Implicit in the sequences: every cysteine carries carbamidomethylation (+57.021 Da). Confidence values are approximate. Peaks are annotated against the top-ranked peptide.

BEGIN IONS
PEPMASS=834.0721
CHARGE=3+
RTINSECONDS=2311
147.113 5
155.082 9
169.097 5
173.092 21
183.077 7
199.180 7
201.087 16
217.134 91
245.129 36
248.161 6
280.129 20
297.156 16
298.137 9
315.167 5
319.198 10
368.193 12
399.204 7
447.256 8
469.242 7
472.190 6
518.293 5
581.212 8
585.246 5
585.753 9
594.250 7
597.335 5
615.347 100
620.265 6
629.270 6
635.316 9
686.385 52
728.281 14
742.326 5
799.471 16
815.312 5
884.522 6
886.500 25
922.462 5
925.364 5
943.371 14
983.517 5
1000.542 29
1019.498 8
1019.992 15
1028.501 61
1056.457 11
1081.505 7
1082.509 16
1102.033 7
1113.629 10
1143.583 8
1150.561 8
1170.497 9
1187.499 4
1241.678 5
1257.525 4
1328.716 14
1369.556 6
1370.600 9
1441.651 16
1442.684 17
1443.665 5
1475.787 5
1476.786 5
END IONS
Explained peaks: y1 +K = 147.113 | y2 +T = 248.161 | y3 +A = 319.198 | y4 +Q = 447.256 | y5 +A = 518.293 | y6 +P = 615.347 | y7 +A = 686.385 | y8 +L = 799.471 | y9 +S = 886.500 | y10 +N = 1000.542 | y11 +I = 1113.629 | y12 +Q = 1241.678 | y13 +S = 1328.716 | y14 +F = 1475.787 | y17^2 +ACH = 922.462 | y19^2 +PN(deam) = 1028.501 | y20^2 +F = 1102.033 | y21^2 +P = 1150.561 | b2 +EA = 201.087 | b3 +P = 298.137 | y6-H2O = 597.335 | y10-NH3 = 983.517 | y19-H2O^2 = 1019.498 | y19-NH3^2 = 1019.992 | b2-H2O = 183.077 | b3-H2O = 280.129 | b12-H2O = 1369.556 | b13-NH3^2 = 742.326 | b20-H2O^2 = 1082.509 | a2 = 173.092 | int AP = 169.097 | int PF-CO = 217.134 | int PF = 245.129 | int PAQ = 297.156 | int INS = 315.167 | int APAQ = 368.193 | int PAQAT = 469.242 | int PN(deam)ACH = 581.212 | int PN(deam)ACHF = 728.281 | y14 M+1 = 1476.786
Top hit: EAPFPN(deam)ACHFSQINSLAPAQATK
Reliability: 95%
Not ruled out: none
Mods: deamidation on N6
Theoretical neutral mass: 2499.1853 Da
Cleavages seen: 18 of 22
Order not shown by the fragments: E1-A2, P5-N6, A7-H9

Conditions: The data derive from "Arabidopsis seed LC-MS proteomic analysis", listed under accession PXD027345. Sampled organism(s): Arabidopsis thaliana. Sample details: strain: Columbia-0; material: germinating seeds; genotype: wild type; extract: total protein, chloroform/methanol precipitation, tryptic digest. Proteins were proteolysed with trypsin. Instrument used: Q Exactive HF. Fragmentation used: HCD.